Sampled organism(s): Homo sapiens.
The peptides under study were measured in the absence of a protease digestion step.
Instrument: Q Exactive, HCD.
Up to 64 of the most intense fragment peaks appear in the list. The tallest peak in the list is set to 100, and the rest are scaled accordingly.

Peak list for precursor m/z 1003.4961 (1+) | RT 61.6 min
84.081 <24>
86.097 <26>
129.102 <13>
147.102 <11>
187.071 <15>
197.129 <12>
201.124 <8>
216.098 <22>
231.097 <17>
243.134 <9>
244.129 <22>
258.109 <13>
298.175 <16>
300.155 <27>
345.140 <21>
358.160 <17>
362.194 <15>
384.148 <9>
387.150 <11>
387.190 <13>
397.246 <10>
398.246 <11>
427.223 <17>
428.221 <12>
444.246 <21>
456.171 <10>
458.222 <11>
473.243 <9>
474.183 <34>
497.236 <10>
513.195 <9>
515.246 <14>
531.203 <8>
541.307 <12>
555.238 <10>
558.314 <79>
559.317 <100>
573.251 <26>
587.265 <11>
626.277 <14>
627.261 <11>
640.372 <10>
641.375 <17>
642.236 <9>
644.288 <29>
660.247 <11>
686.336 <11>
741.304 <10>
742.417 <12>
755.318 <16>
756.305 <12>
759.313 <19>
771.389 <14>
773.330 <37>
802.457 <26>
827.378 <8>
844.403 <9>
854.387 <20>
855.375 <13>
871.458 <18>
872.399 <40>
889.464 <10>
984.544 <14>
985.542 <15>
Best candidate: GEISQEEVL (0.99)
Modifications: none
Calculated monoisotopic mass: 1002.4870 Da
Precursor error: +1.9 ppm
Share of listed intensity explained: 36%
Bonds covered: 7 of 8
Taxon: Homo sapiens
Neutral mass: 1002.489 Da
Assigned peaks: b8 at 872.40, b7 at 773.33, int(SQEE) at 474.18, b6 at 644.29, b3 at 300.16, L/I immonium at 86.10, int(SQE) at 345.14, b8-H2O at 854.39, int(EEV) at 358.16, b7-H2O at 755.32, b2 at 187.07, b5 at 515.25, b6-H2O at 626.28, b8-NH3 at 855.38, b4 at 387.19, b7-NH3 at 756.31, y6-H2O at 686.34, int(QEE) at 387.15, b6-NH3 at 627.26, int(EISQ) at 458.22, b5-H2O at 497.24, a8 at 844.40